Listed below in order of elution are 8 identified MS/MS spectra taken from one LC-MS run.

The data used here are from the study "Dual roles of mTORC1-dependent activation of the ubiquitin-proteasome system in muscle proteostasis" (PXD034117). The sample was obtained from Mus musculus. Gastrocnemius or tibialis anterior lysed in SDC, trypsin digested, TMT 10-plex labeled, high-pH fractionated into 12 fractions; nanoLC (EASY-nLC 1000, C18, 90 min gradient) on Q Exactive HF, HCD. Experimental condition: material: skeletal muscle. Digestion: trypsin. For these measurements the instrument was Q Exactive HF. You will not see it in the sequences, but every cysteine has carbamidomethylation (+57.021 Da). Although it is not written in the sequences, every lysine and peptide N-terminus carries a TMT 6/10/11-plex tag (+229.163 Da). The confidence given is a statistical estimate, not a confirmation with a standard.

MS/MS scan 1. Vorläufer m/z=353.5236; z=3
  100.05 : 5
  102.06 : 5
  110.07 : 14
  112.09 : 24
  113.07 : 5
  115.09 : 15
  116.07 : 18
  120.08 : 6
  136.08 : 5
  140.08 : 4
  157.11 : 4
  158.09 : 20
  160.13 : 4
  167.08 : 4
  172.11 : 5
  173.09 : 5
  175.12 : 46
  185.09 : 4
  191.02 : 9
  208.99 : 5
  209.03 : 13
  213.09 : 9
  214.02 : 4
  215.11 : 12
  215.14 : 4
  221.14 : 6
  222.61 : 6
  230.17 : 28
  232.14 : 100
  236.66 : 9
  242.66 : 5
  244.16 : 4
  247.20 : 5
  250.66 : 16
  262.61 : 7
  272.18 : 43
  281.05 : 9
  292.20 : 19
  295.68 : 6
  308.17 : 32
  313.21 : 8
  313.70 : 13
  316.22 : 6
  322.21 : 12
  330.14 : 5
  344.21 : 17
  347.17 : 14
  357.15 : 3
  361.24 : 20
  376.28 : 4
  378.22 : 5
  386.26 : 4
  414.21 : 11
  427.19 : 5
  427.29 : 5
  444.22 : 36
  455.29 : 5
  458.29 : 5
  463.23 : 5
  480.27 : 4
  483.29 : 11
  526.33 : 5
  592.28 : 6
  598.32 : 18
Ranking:
* NRDPDGR: 99%
PTMs: only the fixed ones | Elemental formula: C39[13C]4H72N15[15N]O15 | Monoisotopic mass: 1057.5468 Da
Matched peaks: y1 at 175.12; y2 at 232.14; y3 at 347.17; y4 at 444.22; y4²⁺ at 222.61; b1 at 344.21; b2²⁺ at 250.66; b3²⁺ at 308.17; b5²⁺ at 414.21; y1-H2O at 157.11; y1-NH3 at 158.09; y2-NH3 at 215.11; y3-NH3 at 330.14; y4-NH3 at 427.19; b2-NH3 at 483.29; b3-NH3 at 598.32; a1 at 316.22; internal DP-CO at 185.09; internal DP at 213.09; R-NH3 immonium at 112.09; whole tag at 230.17

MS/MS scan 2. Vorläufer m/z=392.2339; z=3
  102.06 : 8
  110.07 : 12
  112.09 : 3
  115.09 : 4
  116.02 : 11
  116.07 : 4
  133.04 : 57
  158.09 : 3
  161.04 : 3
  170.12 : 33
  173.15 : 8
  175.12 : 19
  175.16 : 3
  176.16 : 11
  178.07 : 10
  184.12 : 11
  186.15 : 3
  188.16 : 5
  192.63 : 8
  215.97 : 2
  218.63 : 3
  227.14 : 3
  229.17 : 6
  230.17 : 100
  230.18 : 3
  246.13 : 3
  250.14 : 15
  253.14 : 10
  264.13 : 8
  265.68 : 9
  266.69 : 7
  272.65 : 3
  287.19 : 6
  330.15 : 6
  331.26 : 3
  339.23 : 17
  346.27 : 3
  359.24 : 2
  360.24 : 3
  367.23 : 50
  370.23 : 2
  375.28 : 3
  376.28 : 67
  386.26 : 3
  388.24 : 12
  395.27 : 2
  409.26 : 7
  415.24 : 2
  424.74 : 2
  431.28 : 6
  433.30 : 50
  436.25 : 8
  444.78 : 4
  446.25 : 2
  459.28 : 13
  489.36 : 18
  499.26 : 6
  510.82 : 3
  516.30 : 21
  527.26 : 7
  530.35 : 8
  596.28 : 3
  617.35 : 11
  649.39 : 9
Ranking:
* GTAGEPGK: 99%
PTMs: only the fixed ones | Elemental formula: C45[13C]8H89N11[15N]2O16 | Monoisotopic mass: 1173.6759 Da
Matched peaks: y1 at 376.28; y2 at 433.30; y3 at 530.35; y3²⁺ at 265.68; b1 at 287.19; b2 at 388.24; b3 at 459.28; b4 at 516.30; b2-H2O at 370.23; a2 at 360.24; a3 at 431.28; E immonium at 102.06; whole tag at 230.17

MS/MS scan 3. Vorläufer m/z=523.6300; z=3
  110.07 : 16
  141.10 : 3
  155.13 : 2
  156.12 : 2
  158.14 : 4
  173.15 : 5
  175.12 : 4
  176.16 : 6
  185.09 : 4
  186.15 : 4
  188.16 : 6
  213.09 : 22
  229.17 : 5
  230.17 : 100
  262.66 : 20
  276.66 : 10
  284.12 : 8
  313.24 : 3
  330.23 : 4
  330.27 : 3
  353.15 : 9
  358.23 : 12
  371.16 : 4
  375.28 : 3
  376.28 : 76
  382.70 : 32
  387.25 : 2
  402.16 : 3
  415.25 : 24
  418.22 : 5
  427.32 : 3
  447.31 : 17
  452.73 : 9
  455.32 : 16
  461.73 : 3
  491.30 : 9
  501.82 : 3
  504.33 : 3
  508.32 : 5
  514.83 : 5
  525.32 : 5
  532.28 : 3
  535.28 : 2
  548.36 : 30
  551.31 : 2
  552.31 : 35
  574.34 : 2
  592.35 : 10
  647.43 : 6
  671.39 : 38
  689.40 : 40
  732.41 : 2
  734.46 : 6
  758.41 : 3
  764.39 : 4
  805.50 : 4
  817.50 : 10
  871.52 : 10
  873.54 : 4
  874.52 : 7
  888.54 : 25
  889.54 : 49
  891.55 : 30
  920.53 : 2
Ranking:
* QGHPDASVTAK: 90%
PTMs: only the fixed ones | Elemental formula: C62[13C]8H115N17[15N]2O21 | Monoisotopic mass: 1567.8724 Da
Matched peaks: y1 at 376.28; y2 at 447.31; y3 at 548.36; y4 at 647.43; y5 at 734.46; y6 at 805.50; y7 at 920.53; b1 at 358.23; b2 at 415.25; b3 at 552.31; b3²⁺ at 276.66; b5 at 764.39; b5²⁺ at 382.70; b6²⁺ at 418.22; b7²⁺ at 461.73; b3-NH3 at 535.28; b7-H2O²⁺ at 452.73; a1 at 330.23; a2 at 387.25; internal PDA at 284.12; internal PDAS at 371.16; H immonium at 110.07; whole tag at 230.17

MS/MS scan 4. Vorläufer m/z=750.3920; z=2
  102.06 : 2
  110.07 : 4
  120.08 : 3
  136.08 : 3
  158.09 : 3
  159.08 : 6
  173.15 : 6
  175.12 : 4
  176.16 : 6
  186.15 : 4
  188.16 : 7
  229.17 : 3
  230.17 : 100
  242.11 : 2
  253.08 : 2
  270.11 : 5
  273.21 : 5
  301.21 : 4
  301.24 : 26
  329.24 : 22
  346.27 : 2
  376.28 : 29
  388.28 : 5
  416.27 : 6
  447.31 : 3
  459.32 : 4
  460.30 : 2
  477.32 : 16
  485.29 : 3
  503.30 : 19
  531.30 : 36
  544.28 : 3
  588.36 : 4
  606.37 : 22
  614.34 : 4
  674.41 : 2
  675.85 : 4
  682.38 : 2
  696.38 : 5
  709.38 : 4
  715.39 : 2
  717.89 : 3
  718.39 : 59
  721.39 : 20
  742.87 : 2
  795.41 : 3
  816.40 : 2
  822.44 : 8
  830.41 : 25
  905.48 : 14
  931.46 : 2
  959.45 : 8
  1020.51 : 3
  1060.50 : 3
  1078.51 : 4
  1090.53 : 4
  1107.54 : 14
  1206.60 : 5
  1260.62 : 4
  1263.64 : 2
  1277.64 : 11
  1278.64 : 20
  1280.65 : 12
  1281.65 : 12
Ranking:
* VSDM(ox)TDETK: 99%
PTMs: oxidation on M4 | Elemental formula: C56[13C]8H108N12[15N]2O24S | Monoisotopic mass: 1498.7591 Da
Matched peaks: y1 at 376.28; y2 at 477.32; y3 at 606.37; y4 at 721.39; y5 at 822.44; b1 at 329.24; b2 at 416.27; b3 at 531.30; y2-H2O at 459.32; y2-NH3 at 460.30; y3-H2O at 588.36; y6-CH4SO at 905.48; y7-CH4SO at 1020.51; y8-CH4SO at 1107.54; b4-CH4SO at 614.34; b5-CH4SO at 715.39; b6-CH4SO at 830.41; b7-CH4SO at 959.45; b8-CH4SO at 1060.50; a1 at 301.24; a2 at 388.28; a3 at 503.30; prec-CH4SO²⁺ at 718.39; E immonium at 102.06; whole tag at 230.17

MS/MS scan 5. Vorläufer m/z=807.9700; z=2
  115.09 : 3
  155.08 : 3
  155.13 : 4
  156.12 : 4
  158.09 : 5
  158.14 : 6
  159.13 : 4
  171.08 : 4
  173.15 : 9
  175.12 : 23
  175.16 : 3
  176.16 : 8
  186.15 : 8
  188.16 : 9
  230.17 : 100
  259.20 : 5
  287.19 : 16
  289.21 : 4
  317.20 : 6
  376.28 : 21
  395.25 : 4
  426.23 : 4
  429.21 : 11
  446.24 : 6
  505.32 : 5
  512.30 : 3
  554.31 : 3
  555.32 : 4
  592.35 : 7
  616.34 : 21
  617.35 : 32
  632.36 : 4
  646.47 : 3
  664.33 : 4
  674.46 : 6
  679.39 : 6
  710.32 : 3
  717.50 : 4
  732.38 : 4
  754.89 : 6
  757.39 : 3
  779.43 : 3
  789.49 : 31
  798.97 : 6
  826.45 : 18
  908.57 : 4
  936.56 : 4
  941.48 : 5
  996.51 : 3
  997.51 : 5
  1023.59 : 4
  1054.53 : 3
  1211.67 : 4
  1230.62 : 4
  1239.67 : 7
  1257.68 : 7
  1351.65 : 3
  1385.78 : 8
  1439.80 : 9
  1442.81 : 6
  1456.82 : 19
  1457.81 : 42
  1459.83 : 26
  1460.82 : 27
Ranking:
* SKDFSSEK: 99%
PTMs: only the fixed ones | Elemental formula: C63[13C]12H122N13[15N]3O22 | Monoisotopic mass: 1613.9233 Da
Matched peaks: y1 at 376.28; y2 at 505.32; y3 at 592.35; y4 at 679.39; y5 at 826.45; y6 at 941.48; b1 at 317.20; b2 at 674.46; b3 at 789.49; b4 at 936.56; b5 at 1023.59; b5²⁺ at 512.30; b7 at 1239.67; a1 at 289.21; a2 at 646.47; a4 at 908.57; a7 at 1211.67; prec-H2O²⁺ at 798.97; whole tag at 230.17

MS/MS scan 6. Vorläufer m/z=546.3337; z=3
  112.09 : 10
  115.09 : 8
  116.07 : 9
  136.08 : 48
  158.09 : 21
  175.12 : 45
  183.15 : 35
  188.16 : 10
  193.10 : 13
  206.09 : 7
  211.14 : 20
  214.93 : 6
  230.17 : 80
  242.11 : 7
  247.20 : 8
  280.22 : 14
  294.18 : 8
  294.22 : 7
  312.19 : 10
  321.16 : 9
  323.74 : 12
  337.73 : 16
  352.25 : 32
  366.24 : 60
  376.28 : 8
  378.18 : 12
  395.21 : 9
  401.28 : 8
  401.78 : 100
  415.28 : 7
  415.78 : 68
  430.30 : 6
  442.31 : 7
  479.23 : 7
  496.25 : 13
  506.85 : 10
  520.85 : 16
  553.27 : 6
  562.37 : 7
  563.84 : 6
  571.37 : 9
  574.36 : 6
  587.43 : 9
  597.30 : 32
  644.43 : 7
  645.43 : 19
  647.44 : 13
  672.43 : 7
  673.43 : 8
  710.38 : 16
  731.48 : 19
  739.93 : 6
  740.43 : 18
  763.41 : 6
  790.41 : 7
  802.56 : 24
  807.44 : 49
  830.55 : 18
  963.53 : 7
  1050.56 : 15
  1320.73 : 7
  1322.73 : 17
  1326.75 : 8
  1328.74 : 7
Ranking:
* KSGVPLTTGYR: 99%
PTMs: only the fixed ones | Elemental formula: C68[13C]8H127N17[15N]2O20 | Monoisotopic mass: 1635.9714 Da
Matched peaks: y1 at 175.12; y3 at 395.21; y4 at 496.25; y5 at 597.30; y6 at 710.38; y7 at 807.44; y9 at 963.53; y10 at 1050.56; b1 at 587.43; b1²⁺ at 294.22; b2²⁺ at 337.73; b3 at 731.48; b3²⁺ at 366.24; b4 at 830.55; b4²⁺ at 415.78; b6²⁺ at 520.85; b7²⁺ at 571.37; y1-NH3 at 158.09; y2-NH3 at 321.16; y3-NH3 at 378.18; y4-NH3 at 479.23; y7-NH3 at 790.41; b7-H2O²⁺ at 562.37; a4 at 802.56; internal PL-CO at 183.15; internal PL at 211.14; internal PLT-H2O at 294.18; internal PLT at 312.19; R-NH3 immonium at 112.09; Y immonium at 136.08; whole tag at 230.17

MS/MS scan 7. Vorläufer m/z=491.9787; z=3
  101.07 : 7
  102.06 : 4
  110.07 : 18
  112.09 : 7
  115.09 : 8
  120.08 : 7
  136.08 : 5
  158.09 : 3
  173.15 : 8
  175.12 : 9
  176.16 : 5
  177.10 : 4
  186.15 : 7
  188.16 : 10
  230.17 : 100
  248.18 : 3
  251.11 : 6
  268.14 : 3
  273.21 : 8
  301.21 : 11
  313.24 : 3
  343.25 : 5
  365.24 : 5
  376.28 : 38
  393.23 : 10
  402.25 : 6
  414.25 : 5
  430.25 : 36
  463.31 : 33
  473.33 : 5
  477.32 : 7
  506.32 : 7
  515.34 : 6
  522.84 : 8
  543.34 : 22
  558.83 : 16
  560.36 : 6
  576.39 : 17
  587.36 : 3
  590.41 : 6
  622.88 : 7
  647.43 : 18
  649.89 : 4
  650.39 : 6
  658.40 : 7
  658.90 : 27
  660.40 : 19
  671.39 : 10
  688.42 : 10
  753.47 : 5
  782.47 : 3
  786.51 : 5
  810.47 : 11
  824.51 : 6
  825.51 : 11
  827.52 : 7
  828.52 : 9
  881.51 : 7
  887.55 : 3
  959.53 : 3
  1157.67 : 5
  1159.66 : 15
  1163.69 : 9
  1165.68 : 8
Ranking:
* AELQRALSK: 99%
PTMs: only the fixed ones | Elemental formula: C59[13C]8H118N16[15N]2O18 | Monoisotopic mass: 1472.9081 Da
Matched peaks: y1 at 376.28; y2 at 463.31; y3 at 576.39; y4 at 647.43; y7²⁺ at 522.84; y8²⁺ at 587.36; b1 at 301.21; b2 at 430.25; b3 at 543.34; b4 at 671.39; b5²⁺ at 414.25; b7²⁺ at 506.32; y5-NH3 at 786.51; b5-NH3 at 810.47; b6-NH3 at 881.51; a1 at 273.21; a2 at 402.25; a3 at 515.34; Q immonium at 101.07; E immonium at 102.06; R-NH3 immonium at 112.09; whole tag at 230.17

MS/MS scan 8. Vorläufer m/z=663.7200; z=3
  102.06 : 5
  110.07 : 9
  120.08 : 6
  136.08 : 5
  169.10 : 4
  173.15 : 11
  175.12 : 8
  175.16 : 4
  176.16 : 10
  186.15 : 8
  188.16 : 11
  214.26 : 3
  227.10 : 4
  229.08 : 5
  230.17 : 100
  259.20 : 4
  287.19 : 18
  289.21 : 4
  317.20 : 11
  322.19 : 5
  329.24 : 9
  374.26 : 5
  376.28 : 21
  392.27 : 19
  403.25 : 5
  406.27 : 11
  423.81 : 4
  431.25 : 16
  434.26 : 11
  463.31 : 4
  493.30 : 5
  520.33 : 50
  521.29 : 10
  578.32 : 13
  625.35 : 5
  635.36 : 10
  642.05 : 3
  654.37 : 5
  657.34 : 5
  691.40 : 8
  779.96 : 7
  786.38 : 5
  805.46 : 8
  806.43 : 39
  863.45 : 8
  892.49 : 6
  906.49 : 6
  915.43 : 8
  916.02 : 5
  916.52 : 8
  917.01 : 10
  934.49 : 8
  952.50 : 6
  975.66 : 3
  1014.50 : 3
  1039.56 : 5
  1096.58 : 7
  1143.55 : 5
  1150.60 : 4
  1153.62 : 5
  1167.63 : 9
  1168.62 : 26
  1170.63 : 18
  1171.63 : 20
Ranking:
* SNPEEEVELKK: 90%
PTMs: only the fixed ones | Elemental formula: C79[13C]12H152N17[15N]3O28 | Monoisotopic mass: 1988.1399 Da
Matched peaks: y1 at 376.28; y3²⁺ at 423.81; y4 at 975.66; y9²⁺ at 779.96; b1 at 317.20; b2 at 431.25; b4 at 657.34; b5 at 786.38; b6 at 915.43; b7 at 1014.50; b8 at 1143.55; a1 at 289.21; a2 at 403.25; E immonium at 102.06; whole tag at 230.17